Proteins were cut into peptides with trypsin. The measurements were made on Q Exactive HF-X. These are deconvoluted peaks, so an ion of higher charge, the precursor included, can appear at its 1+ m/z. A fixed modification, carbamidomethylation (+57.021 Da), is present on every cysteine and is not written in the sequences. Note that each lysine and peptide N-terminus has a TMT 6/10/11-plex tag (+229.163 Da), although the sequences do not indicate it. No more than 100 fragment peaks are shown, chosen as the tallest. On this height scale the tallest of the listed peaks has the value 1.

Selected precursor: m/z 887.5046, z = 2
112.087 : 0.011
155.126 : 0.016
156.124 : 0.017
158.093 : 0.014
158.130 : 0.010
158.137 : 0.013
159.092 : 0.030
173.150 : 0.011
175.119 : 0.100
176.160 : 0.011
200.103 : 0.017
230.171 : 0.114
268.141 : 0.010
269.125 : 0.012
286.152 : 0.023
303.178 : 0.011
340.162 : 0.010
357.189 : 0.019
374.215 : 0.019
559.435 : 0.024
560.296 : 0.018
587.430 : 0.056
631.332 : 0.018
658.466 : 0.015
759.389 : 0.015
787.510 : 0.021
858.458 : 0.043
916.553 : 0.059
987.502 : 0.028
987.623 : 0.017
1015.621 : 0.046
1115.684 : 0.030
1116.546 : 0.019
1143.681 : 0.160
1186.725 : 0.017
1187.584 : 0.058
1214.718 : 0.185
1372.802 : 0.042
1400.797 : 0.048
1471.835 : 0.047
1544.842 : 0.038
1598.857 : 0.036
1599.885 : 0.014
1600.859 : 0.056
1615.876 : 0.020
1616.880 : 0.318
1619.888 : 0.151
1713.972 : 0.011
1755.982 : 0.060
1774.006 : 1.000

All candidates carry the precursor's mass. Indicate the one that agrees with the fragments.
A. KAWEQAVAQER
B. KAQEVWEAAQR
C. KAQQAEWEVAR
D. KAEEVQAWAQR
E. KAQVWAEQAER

Option D.

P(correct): 99%
Fragment ions:
- R-NH3 immonium, 112.087
- y1-NH3+, 158.093
- W immonium, 159.092
- y1+, 175.119
- intact tag, 230.171
- y2-NH3+, 286.152
- y2+, 303.178
- y3-NH3+, 357.189
- y3+, 374.215
- a1+, 559.435
- y4+, 560.296
- b1+, 587.430
- y5+, 631.332
- b2+, 658.466
- y6+, 759.389
- b3+, 787.510
- y7+, 858.458
- b4+, 916.553
- y8+, 987.502
- a5+, 987.623
- b5+, 1015.621
- a6+, 1115.684
- y9+, 1116.546
- b6+, 1143.681
- a7+, 1186.725
- y10+, 1187.584
- b7+, 1214.718
- a8+, 1372.802
- b8+, 1400.797
- b9+, 1471.835
- b10+, 1599.885
- precursor+, 1774.006